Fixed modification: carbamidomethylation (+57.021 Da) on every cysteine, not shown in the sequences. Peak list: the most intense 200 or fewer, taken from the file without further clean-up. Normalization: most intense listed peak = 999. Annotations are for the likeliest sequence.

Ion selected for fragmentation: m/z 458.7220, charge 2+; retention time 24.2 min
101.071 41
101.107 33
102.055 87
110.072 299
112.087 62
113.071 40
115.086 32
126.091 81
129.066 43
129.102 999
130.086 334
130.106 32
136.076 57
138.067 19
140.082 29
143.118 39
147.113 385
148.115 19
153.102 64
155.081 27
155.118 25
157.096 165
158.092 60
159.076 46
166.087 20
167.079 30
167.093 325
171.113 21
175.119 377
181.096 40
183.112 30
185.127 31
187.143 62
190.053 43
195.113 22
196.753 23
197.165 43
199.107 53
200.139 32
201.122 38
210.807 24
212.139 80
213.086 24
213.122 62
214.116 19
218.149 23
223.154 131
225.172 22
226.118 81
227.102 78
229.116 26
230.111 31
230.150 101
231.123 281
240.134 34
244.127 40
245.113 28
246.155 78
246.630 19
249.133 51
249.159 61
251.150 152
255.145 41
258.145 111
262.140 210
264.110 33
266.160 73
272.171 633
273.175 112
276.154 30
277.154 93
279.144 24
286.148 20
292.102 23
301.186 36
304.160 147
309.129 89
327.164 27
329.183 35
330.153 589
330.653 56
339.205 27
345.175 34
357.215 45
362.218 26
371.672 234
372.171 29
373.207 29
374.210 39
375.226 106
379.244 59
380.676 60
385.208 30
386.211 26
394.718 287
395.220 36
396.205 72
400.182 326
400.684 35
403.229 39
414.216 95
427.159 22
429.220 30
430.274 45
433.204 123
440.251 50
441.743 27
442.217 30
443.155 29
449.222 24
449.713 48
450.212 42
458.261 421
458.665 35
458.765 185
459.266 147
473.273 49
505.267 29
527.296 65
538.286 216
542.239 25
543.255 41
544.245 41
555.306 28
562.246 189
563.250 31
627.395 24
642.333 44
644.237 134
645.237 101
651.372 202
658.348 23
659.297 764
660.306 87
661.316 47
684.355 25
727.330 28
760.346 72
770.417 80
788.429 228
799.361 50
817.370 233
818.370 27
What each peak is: 175.119 y1 +R, 304.160 y2 +E, 433.204 y3 +E, 562.246 y4 +E, 659.297 y5 +P, 330.153 y5++, 760.346 y6 +T, 380.676 y6++, 817.370 y7 +G, 157.096 b2 +VG, 258.145 b3 +T, 158.092 y1-NH3, 286.148 y2-H2O, 371.672 y6-H2O++, 799.361 y7-H2O, 400.182 y7-H2O++, 240.134 b3-H2O, 129.102 a2, 230.150 a3, 449.713 precursor-H2O++, 159.076 int. GT, 171.113 int. TP-CO, 181.096 int. TP-H2O, 199.107 int. TP, 227.102 int. PE, 102.055 E immonium, 112.087 R-NH3 immonium, 130.106 a2 isotope, 330.653 y5++ isotope, 372.171 y6-H2O++ isotope, 400.684 y7-H2O++ isotope, 450.212 precursor-H2O++ isotope, 563.250 y4 isotope, 660.306 y5 isotope, 818.370 y7 isotope
First choice: VGTPEEER
Estimated probability: 99%
Runners-up: nothing close
Elemental formula: C37H61N11O16
Calculated mass: 915.4298 Da
Error: -0.4 ppm
Bonds covered: 7 of 7
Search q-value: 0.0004
Precursor neutral mass: 915.429 Da
Likely interfering peptide: KHIYIDK (2+, m/z 458.77): 147.113 y1, 262.140 y2, 266.160 b2, 375.226 y3, 379.244 b3, 538.286 y4, 651.372 y5, 770.417 b6, 788.429 y6

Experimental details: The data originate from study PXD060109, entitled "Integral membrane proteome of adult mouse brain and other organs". Organism: Mus musculus. Sample conditions: genotype: wild type; material: heart; extract: integral membrane fraction (carbonate-extracted); time: adult. Peptides were generated by digestion with trypsin.